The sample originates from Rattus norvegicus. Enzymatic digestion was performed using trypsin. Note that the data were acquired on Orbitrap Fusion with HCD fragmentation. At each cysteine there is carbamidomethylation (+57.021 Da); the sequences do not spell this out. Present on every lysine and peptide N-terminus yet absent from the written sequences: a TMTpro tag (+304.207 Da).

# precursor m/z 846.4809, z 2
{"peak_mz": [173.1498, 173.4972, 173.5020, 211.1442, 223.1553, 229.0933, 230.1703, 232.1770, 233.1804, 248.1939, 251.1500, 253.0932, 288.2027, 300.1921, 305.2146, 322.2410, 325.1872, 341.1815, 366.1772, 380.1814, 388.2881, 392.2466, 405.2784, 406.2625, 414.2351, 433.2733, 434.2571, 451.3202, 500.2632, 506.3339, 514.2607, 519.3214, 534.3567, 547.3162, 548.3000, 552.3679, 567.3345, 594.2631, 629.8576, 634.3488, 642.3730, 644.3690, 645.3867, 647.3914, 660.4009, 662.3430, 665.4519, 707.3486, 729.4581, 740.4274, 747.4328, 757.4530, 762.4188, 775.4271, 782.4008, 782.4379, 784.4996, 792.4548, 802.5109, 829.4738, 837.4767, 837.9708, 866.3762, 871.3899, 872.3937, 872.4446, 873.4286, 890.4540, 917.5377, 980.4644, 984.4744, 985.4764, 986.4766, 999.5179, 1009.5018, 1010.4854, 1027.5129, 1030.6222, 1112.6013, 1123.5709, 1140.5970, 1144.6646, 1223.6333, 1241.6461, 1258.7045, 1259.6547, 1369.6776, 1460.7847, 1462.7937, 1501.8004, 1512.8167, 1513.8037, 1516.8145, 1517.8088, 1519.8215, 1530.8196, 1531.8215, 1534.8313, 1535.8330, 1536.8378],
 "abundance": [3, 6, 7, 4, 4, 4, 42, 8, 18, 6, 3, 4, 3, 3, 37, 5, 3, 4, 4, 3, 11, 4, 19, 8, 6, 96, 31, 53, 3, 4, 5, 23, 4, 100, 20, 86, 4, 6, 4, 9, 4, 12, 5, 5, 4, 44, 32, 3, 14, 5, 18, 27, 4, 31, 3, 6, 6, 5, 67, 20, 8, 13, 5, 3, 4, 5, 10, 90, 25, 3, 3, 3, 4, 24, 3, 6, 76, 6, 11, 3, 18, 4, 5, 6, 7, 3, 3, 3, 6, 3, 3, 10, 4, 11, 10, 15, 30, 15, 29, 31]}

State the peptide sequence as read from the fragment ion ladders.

Precursor: m/z 846.4809; charge: 2+; neutral mass: 1690.947 Da.

y series, reading in from the C-terminus, initial value water plus a proton (19.018):
y1 451.3202: +432.3024 = K(+304.21)
y2 552.3679: +101.0477 = T
y3 665.4519: +113.0840 = L/I
y4 802.5109: +137.0590 = H
y5 917.5377: +115.0268 = D
y6 1030.6222: +113.0845 = L/I
y7 1144.6646: +114.0424 = N
y8 1258.7045: +114.0399 = N
Subtracting the last y ion from MH+: 433.25 = E with the terminal +304.21

b series | from N-terminus | start H+ (1.007):
b1 434.2571: +433.2498 = E with the terminal +304.21
b2 548.3000: +114.0429 = N
b3 662.3430: +114.0430 = N
b4 775.4271: +113.0841 = L/I
b5 890.4540: +115.0269 = D
b6 1027.5129: +137.0589 = H
b7 1140.5970: +113.0841 = L/I
b8 1241.6461: +101.0491 = T
Interval from the last b ion to the full peptide (MH+ less H2O): 432.30 = K(+304.21)

Calculated mass 1690.950 Da; matched peptide ENNIDHITK. Caveat: nothing in these steps tells L from I.

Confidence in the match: very strong, 99%
Peak labels:
223.16 → internal HI-CO
229.09 → internal NN
251.15 → internal HI
253.09 → internal DH
305.21 → whole tag
366.18 → internal IDH
406.26 → a1
434.26 → b1
451.32 → y1
514.26 → b6^2
534.36 → y2-H2O
548.30 → b2
552.37 → y2
629.86 → y8^2
634.35 → a3
662.34 → b3
665.45 → y3
747.43 → a4
775.43 → b4
784.50 → y4-H2O
802.51 → y4
837.48 → parent-H2O^2
837.97 → parent-NH3^2
872.44 → b5-H2O
873.43 → b5-NH3
890.45 → b5
917.54 → y5
999.52 → a6
1009.50 → b6-H2O
1010.49 → b6-NH3
1027.51 → b6
1030.62 → y6
1112.60 → a7
1123.57 → b7-NH3
1140.60 → b7
1144.66 → y7
1223.63 → b8-H2O
1241.65 → b8
1258.70 → y8